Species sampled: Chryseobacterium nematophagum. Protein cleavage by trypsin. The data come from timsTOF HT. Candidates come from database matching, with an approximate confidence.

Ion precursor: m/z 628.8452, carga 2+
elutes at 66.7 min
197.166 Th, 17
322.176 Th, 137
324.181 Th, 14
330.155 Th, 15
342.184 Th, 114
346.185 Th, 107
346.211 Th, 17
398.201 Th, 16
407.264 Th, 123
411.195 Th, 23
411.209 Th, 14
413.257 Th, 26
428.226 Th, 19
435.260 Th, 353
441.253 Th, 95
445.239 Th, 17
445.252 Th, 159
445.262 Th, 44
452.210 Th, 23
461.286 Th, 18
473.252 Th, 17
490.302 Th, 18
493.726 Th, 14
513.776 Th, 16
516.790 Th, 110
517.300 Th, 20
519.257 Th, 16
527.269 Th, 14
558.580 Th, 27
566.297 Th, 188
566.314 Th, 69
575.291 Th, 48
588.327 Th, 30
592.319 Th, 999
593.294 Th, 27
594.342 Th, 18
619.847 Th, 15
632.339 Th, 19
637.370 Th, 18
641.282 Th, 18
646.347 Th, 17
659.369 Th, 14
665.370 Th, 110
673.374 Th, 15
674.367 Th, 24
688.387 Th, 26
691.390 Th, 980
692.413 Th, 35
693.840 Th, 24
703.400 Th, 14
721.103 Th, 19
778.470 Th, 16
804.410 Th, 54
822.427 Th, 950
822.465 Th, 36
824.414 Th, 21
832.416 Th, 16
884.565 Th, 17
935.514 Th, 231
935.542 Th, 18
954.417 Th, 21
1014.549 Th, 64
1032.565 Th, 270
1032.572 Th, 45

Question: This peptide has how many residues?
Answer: 11 residues.

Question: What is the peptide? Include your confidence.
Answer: (pyro)-QIPIMVFVGNR
ID confidence: 0.99
Also possible: -

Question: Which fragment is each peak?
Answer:
- y3, 346.185
- y4, 445.252
- y5, 592.319
- y6, 691.390
- y7, 822.427
- y8, 935.514
- y9, 1032.565
- y9 2+, 516.790
- b3, 322.176
- b4, 435.260
- b5, 566.297
- b6, 665.370
- y4-NH3, 428.226
- y5-NH3, 575.291
- y6-NH3, 674.367
- a4, 407.264
- a6, 637.370
- precursor-H2O 2+, 619.847
- PIM internal, 342.184
- VFV internal, 346.211
- PIMV internal, 441.253